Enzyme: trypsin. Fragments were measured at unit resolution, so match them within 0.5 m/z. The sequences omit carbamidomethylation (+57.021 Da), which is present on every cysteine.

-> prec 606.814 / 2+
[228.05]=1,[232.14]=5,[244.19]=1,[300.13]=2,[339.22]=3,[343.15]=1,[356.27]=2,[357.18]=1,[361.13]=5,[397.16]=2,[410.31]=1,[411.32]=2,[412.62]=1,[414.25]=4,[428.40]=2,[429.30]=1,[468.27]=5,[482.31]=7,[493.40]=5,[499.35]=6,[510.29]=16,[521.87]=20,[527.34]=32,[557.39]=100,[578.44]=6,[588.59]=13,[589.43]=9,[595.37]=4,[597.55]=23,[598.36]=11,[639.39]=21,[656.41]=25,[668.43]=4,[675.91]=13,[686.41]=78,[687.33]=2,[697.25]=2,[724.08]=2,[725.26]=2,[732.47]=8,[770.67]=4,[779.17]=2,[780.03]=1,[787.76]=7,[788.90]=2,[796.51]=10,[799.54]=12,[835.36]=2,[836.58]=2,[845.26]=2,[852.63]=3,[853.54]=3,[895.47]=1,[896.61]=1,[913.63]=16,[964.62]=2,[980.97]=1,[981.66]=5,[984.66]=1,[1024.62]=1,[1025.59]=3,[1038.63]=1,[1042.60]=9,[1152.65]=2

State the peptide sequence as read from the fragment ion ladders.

From precursor m/z 606.814 and charge 2+, the neutral mass comes to 1211.613 Da.

y series from the C-terminal end, starting value H2O + H+ (19.018):
y2 232.14: +213.12 = a gap, perhaps G + R, or N + V
y3 361.13: +128.99 = E
y5 557.39: +196.26 = a gap, perhaps P + V
y6 686.41: +129.02 = E
y7 799.54: +113.13 = L/I
y8 913.63: +114.09 = N
y9 1042.60: +128.97 = E
Delta mass, final y ion to intact peptide (MH+): 170.02 = a gap, perhaps A + V, or G + L/I

b ions, from the N-terminus, starting at a proton (1.007):
b ion 414.25: +413.24 = residues not identified by this step
b ion 527.34: +113.09 = L/I
b ion 656.41: +129.07 = E
b ion 852.63: +196.22 = a gap, perhaps P + V
b ion 981.66: +129.03 = E
b ion 1038.63: +56.97 = G
(MH+ - H2O) less the final b ion: 155.98 = R

These singly charged ions give only part of the sequence: {170.02}ENLE{196.22}EGR. Mass does not tell L from I, so L stands for either.

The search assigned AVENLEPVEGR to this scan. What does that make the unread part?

170.02 Da is AV, whose residues add up to 170.106.
196.22 Da is PV, whose residues add up to 196.121.
Whole peptide: calculated 1211.615 Da, measured 1211.613.

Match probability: 99%
Fragment annotation: 232.14 (y2), 361.13 (y3), 557.39 (y5), 686.41 (y6), 799.54 (y7), 913.63 (y8), 1042.60 (y9), 521.87 (y9^2), 414.25 (b4), 527.34 (b5), 656.41 (b6), 852.63 (b8), 981.66 (b9), 1038.63 (b10), 668.43 (y6-18), 1025.59 (y9-17), 397.16 (b4-17), 510.29 (b5-17), 639.39 (b6-17), 964.62 (b9-17), 499.35 (a5), 687.33 (y6 iso1)